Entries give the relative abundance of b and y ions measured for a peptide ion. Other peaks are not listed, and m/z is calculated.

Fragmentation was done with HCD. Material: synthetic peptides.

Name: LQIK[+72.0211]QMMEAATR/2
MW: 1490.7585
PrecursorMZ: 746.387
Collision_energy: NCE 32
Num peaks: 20
175.1190 54 y1
242.1499 100 b2
355.2340 15 b3
405.1859 2 y7^2
418.2408 7 y4
547.2834 15 y5
555.3501 6 b4
569.2732 12 y9^2
608.8069 7 b10^2
625.8152 13 y10^2
659.3307 10 b11^2
678.3239 14 y6
683.4086 11 b5
809.3644 19 y7
814.4492 1 b6
937.4230 35 y8
945.4896 1 b7
1074.5322 2 b8
1137.5391 40 y9
1250.6232 41 y10

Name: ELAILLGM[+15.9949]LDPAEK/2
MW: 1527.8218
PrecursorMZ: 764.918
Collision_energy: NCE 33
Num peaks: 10
147.1128 100 y1
243.1339 17 b2
276.1554 8 y2
444.2453 67 y4
559.2722 8 y5
672.3563 11 y6
700.3969 40 y13^2
876.4131 25 y8
989.4972 14 y9
1102.5813 8 y10

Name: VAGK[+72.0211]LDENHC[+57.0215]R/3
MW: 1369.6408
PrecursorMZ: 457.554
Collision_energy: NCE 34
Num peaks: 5
171.1128 60 b2
175.1190 100 y1
228.1343 12 b3
428.2504 31 b4
600.7750 34 y9^2

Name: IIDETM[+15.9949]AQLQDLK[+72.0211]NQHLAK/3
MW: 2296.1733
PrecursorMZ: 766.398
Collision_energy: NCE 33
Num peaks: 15
147.1128 75 y1
218.1499 40 y2
227.1754 73 b2
342.2024 31 b3
468.2929 51 y4
710.3944 52 y6
789.9335 21 y13^2
910.5105 100 y7
913.9751 24 y15^2
1023.5945 44 y8
1036.0099 22 y17^2
1138.6215 95 y9
1266.6801 76 y10
1379.7642 56 y11
1578.8599 37 y13